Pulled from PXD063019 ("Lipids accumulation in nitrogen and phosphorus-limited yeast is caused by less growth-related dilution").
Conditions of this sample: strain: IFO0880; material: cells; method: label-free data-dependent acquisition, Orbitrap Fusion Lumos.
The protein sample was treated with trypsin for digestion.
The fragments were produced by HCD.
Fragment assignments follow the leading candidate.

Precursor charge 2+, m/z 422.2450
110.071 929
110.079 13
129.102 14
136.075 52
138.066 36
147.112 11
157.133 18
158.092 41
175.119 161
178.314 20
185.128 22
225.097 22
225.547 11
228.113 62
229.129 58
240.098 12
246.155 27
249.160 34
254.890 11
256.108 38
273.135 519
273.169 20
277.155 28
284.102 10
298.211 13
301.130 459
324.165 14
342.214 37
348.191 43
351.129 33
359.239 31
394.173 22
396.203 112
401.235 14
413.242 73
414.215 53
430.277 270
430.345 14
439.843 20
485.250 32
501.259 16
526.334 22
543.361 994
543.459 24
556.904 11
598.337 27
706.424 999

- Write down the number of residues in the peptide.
  The peptide is 7 residues long.

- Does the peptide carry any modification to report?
  No, none.

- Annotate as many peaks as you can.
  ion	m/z
y1 +R	175.12
y2 +A	246.16
y3 +L	359.24
y4 +A	430.28
y5 +I	543.36
y6 +Y	706.42
b2 +HY	301.13
b3 +I	414.22
b4 +A	485.25
b5 +L	598.34
y1-NH3	158.09
y2-NH3	229.13
y3-NH3	342.21
y5-NH3	526.33
b3-H2O	396.20
a2	273.14
precursor-H2O^2	413.24
int. IA-CO	157.13
int. IA	185.13
int. YI-CO	249.16
int. YI	277.16
int. IAL	298.21
int. YIA	348.19
imm H	110.07
imm Y	136.08

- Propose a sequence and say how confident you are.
  HYIALAR
Assignment confidence: 99%

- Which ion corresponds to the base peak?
  You are looking at y6 at m/z 706.424, which corresponds to the last 6 residues (YIALAR), charge 1+.

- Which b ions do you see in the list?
  b2, b3, b4 and b5.

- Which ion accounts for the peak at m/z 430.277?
  m/z 430.277: y4, the last 4 residues (ALAR), charge 1+.